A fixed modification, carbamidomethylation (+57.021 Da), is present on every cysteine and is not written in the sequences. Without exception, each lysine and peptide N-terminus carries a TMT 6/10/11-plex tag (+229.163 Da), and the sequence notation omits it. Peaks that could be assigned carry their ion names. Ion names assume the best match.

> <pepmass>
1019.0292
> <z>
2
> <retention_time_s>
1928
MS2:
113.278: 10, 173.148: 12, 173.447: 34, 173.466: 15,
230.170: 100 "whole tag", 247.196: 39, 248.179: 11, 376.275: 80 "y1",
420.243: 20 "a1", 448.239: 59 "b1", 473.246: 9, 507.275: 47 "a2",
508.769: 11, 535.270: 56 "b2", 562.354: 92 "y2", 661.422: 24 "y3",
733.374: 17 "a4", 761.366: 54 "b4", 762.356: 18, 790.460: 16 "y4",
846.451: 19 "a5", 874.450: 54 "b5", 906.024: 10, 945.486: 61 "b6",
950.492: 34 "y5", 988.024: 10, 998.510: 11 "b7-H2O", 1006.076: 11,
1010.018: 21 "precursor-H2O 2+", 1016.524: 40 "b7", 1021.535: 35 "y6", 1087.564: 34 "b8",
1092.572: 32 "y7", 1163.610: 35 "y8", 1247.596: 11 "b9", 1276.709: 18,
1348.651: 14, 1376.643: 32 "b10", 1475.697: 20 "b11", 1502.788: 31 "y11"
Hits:
1) W[+31.9898]SPELAAACEVWK | fairly confident
Modified residues: dioxidation on W1
Monoisotopic mass: 2036.0443 Da
Matched intensity: 82%
Bond coverage: 11 of 12
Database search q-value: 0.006
Species: Arabidopsis thaliana
Observed mass: 2036.044 Da
Stretches of unproven order: P3-E4

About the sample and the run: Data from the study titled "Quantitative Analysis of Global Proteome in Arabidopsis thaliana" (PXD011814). The sample material stems from Arabidopsis thaliana. Conditions of this sample: material: seedling. Cleavage enzyme: trypsin. Data were collected with HCD fragmentation on Q Exactive.